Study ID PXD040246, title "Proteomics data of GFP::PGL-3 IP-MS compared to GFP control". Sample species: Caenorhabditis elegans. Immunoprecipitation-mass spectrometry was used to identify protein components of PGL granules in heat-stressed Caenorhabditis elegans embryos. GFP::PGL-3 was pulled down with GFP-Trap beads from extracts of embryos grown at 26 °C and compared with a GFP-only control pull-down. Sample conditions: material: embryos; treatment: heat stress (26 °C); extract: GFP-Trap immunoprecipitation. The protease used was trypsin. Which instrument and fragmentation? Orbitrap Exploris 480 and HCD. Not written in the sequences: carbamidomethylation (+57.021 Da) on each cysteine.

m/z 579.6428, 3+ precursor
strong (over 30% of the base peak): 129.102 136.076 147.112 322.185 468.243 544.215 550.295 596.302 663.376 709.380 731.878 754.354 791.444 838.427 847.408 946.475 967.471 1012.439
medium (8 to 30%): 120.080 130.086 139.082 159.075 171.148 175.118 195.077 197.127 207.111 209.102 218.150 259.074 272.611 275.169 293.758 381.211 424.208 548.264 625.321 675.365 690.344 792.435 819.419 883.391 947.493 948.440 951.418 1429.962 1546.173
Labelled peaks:
y1: 147.112
y2: 275.169
y6: 675.365
y8: 847.408
y8++: 424.208
y9: 946.475
b2: 209.102
b3: 322.185
b5: 550.295
b6: 663.376
b7: 791.444
b14++: 731.878
y1-H2O: 129.102
y1-NH3: 130.086
Best hit: AHLVEIQVN[+0.9840]GGTIEQK (prob. 95%)
Modified residues: deamidation on N9 | Formula: C75H125N21O26 | Share of listed intensity explained: 42% | Bond coverage: 9 of 15 | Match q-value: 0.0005 | Taxon: Caenorhabditis elegans | Residues the ladder does not order: A1-H2, V4-E5, N9-G10, G11-E14